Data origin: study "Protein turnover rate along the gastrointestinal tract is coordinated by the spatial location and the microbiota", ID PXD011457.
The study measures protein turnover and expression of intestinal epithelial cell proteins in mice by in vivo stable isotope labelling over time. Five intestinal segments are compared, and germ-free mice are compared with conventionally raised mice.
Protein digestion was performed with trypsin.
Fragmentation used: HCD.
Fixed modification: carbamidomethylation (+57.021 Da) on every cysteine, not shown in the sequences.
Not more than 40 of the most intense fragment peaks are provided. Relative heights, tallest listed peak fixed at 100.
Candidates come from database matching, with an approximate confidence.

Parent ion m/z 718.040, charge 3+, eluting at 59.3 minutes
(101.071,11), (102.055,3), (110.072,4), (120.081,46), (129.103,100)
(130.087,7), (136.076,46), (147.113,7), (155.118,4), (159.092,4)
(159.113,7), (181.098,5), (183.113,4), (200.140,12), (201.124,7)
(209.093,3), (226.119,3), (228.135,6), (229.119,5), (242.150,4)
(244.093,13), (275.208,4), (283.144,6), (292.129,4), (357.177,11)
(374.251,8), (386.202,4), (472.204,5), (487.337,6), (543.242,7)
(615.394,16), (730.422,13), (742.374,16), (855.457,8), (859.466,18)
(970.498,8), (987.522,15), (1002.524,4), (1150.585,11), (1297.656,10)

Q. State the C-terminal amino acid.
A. K (lysine).

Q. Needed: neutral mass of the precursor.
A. 2151.098 Da, obtained as 3 × (m/z − 1.00728).

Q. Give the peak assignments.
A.
147.113 → y1 +K
374.251 → y3 +RA
487.337 → y4 +I
615.394 → y5 +Q
730.422 → y6 +D
859.466 → y7 +E
987.522 → y8 +Q
1150.585 → y9 +Y
1297.656 → y10 +F
200.140 → b2 +AK
386.202 → b4 +AD
742.374 → b7 +IQD
855.457 → b8 +I
1002.524 → b9 +F
129.103 → y1-H2O
130.087 → y1-NH3
201.124 → y2-NH3
970.498 → y8-NH3
183.113 → b2-NH3
229.119 → internal DI
242.150 → internal IQ
244.093 → internal QD
292.129 → internal YQ
357.177 → internal DIQ
472.204 → internal DIQD
101.071 → immonium Q
102.055 → immonium E
120.081 → immonium F
136.076 → immonium Y

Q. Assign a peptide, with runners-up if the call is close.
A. AKADIQDIFYQEDQIRAK
Match confidence: high, 99%